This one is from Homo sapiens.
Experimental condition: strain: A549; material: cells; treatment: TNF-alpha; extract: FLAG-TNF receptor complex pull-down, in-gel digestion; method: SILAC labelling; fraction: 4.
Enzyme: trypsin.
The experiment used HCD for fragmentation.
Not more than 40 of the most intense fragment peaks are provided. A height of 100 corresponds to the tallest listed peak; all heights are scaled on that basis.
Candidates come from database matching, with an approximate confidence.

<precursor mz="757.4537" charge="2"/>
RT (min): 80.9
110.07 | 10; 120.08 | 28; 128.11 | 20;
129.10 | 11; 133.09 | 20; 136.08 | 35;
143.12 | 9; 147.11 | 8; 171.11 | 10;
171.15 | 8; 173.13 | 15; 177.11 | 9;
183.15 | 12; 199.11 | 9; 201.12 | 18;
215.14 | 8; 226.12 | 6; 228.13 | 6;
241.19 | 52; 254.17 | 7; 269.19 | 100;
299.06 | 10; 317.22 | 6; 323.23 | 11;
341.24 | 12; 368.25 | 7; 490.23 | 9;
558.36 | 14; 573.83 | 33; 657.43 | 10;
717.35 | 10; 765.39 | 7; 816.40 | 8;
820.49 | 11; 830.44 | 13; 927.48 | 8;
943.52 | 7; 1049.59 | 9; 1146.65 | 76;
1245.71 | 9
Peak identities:
a1: 128.11
y1-H2O: 129.10
imm(Y): 136.08
int IG-CO: 143.12
y1: 147.11
int IG: 171.11
int PT: 199.11
int VGA: 228.13
a2: 241.19
b2: 269.19
y3: 317.22
b3: 368.25
int PTQY: 490.23
y6: 558.36
y11++: 573.83
y7: 657.43
y8: 820.49
y10: 1049.59
y11: 1146.65
y12: 1245.71
Top hit: (+42.01)-LLVPTQYVGAIIGK
How sure: near certain, 99%
Modified residues: acetylation on the N-terminus; Molecular formula: C72H120N16O19; Share of listed intensity explained: 66%; Backbone bonds with an ion: 8 of 13; From protein: Insulin-like growth factor 2 mRNA-binding protein 1 (IGF2BP1, Q9NZI8); Residues: 200-213; Observed mass: 1512.893 Da; Order not shown by the fragments: L1-L2, T5-Q6, G9-I11, I12-G13